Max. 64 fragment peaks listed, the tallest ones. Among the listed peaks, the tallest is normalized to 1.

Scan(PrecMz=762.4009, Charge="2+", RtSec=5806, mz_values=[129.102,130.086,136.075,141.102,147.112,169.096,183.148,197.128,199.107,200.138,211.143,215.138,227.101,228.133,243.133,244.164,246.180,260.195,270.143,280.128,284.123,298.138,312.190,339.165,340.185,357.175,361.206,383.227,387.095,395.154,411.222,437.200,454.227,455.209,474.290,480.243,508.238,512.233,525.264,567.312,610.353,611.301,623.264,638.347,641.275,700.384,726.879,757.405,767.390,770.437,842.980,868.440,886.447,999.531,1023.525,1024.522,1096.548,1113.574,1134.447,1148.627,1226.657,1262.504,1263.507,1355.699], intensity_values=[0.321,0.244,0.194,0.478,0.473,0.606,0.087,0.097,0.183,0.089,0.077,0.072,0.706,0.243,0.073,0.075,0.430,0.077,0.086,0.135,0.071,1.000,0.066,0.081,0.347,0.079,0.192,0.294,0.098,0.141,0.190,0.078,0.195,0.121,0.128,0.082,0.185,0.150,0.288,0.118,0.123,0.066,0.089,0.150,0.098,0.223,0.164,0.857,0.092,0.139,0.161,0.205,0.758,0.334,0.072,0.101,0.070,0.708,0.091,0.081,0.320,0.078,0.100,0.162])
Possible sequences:
  APEINIEGPELDVK | high, 99%
Modified residues: none
Precursor mass error: -0.4 ppm
Explained intensity: 83%
Protein match: AHNAK nucleoprotein (AHNAK, A0A671VWS5)
Species: Sparus aurata
Measured neutral mass: 1522.787 Da
What each peak is:
129.10  y1-H2O
130.09  y1-NH3
141.10  a2
147.11  y1
169.10  b2
199.11  int(PE-CO)
200.14  int(IN-CO)
215.14  int(EI-CO)
227.10  int(PE)
228.13  int(IN)
243.13  int(EI)
246.18  y2
270.14  a3
280.13  b3-H2O
284.12  int(EGP)
298.14  b3
339.17  int(EIN-H2O)
340.19  int(PEI)
357.18  int(EIN)
361.21  y3
383.23  a4
411.22  b4
454.23  int(PEIN)
455.21  int(PELD)
474.29  y4
508.24  b5-NH3
525.26  b5
567.31  int(PEINI)
610.35  a6
638.35  b6
700.38  y6
726.88  y13^2
757.41  y7
767.39  b7
868.44  y8-H2O
886.45  y8
999.53  y9
1096.55  y10-NH3
1113.57  y10
1226.66  y11
1355.70  y12

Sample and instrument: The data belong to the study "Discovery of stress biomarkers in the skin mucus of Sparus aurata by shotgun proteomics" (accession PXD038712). The sample under study is from Sparus aurata. Sample conditions: material: skin mucus; treatment: hypoxia. The enzyme used for digestion was trypsin. Instrument used: Q Exactive.